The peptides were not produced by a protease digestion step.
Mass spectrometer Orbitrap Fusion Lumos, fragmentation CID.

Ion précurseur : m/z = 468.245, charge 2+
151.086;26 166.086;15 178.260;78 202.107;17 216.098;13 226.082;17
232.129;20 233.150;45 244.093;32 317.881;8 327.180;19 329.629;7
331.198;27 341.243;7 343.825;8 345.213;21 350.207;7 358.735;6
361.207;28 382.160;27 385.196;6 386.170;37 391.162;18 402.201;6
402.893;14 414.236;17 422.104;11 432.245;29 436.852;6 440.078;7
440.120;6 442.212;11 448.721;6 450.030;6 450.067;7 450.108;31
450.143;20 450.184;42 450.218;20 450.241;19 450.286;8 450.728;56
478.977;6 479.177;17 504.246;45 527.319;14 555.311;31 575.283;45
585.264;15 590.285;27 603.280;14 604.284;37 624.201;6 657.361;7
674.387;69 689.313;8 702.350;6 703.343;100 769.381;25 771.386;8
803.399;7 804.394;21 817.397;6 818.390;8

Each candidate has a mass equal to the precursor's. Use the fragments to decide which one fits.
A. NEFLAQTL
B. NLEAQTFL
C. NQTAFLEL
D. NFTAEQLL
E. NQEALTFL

Which one? A, NEFLAQTL.

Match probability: 99%
Matched peaks:
m/z 216.098: a2
m/z 226.082: b2-H2O
m/z 233.150: y2
m/z 244.093: b2
m/z 361.207: y3
m/z 391.162: b3
m/z 414.236: y4-H2O
m/z 432.245: y4
m/z 504.246: b4
m/z 527.319: y5-H2O
m/z 575.283: b5
m/z 674.387: y6-H2O
m/z 703.343: b6
m/z 804.394: b7